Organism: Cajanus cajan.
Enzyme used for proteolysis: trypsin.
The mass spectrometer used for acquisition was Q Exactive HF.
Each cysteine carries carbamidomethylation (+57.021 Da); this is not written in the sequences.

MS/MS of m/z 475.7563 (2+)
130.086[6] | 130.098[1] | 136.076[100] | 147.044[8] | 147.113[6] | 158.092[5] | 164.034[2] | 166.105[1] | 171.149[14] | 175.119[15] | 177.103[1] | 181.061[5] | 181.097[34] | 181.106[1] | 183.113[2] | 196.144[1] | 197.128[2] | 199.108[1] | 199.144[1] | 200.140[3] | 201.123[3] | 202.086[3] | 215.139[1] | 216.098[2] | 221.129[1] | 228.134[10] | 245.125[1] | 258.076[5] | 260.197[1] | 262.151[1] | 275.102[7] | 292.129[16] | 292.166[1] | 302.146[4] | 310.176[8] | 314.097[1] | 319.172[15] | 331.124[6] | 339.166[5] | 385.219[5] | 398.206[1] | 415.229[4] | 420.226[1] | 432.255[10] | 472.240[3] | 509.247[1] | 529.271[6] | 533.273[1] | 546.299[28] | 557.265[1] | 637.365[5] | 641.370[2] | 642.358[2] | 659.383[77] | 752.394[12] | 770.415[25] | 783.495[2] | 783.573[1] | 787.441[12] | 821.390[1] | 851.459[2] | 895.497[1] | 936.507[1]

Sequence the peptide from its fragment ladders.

Precursor at m/z 475.7563 and 2+, hence neutral mass 949.498 Da.

y series (read from the C-terminus; start 19.018, water plus a proton):
y1 175.119: +156.101 = R
y2 262.151: +87.032 = S
y3 319.172: +57.021 = G
y4 432.255: +113.083 = L/I
y5 546.299: +114.044 = N
y6 659.383: +113.084 = L/I
y7 787.441: +128.058 = Q
How far from the last y ion to MH+? 163.06 = Y

Matched to YQLNIGSR, 949.498 Da calc. The steps do not tell L from I, so the letters chosen there are not shown by the ladders.

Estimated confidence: very strong
Ions assigned:
175.119 y1
262.151 y2
319.172 y3
432.255 y4
546.299 y5
659.383 y6
787.441 y7
292.129 b2
158.092 y1-NH3
245.125 y2-NH3
302.146 y3-NH3
415.229 y4-NH3
529.271 y5-NH3
641.370 y6-H2O
642.358 y6-NH3
770.415 y7-NH3
385.219 y7-H2O^2
275.102 b2-NH3
200.140 internal-LN-CO
228.134 internal-LN
136.076 imm Y